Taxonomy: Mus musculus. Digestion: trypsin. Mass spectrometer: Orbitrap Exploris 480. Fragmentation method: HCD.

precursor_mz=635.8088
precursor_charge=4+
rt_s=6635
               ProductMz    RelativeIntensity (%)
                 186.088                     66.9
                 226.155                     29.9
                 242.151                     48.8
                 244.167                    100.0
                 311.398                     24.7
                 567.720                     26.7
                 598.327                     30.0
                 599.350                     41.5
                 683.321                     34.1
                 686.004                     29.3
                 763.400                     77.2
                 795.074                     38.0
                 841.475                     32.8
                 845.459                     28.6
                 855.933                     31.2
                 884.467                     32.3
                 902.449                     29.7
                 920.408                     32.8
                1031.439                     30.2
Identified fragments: 226.155 = y2-H2O | 242.151 = b2 | 244.167 = y2 | 763.400 = y6 | 920.408 = b7
Candidate: LQEDYDRIQLADWMEDKFPK
Estimated confidence: 60%
Not ruled out: something else 40%